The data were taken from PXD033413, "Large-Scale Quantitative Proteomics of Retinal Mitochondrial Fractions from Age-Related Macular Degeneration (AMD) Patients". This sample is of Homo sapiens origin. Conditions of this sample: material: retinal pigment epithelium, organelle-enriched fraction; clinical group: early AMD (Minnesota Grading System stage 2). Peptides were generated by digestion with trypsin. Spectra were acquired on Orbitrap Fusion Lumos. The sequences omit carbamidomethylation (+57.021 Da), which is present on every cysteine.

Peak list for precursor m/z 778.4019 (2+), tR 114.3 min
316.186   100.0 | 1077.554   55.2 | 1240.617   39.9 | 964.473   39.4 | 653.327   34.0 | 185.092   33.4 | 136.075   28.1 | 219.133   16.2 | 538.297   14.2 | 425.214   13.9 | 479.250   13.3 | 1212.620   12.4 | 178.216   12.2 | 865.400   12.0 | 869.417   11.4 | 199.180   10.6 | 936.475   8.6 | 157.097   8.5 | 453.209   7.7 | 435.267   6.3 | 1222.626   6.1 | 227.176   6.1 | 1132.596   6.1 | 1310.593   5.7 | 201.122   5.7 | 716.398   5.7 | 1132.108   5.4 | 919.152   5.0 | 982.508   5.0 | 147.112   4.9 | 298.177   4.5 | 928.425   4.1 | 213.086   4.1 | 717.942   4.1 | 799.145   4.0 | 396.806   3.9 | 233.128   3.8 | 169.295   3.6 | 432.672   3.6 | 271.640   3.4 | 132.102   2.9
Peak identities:
y1 +L 132.10
y2 +S 219.13
y3 +P 316.19
y4 +Y 479.25
b2 +SL 201.12
b4 +SH 425.21
b5 +I 538.30
b6 +D 653.33
b8 +PD 865.40
b9 +V 964.47
b10 +L 1077.55
b11 +Y 1240.62
y3-H2O 298.18
a9 936.48
a11 1212.62
int PS-CO 157.10
int PS 185.09
int DP 213.09
int SHID 453.21
immonium Y 136.08
Best candidate: SLSHIDPDVLYPSL [0.99]
Modifications: none; Formula: C71H110N16O23; Precursor error: -2.4 ppm; Share of listed intensity explained: 79%; Backbone bonds with an ion: 10 of 13; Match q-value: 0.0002; From protein: Alpha-1,3/1,6-mannosyltransferase ALG2 (ALG2, Q9H553); Protein positions: 190-203; Organism: Homo sapiens; Neutral mass: 1554.789 Da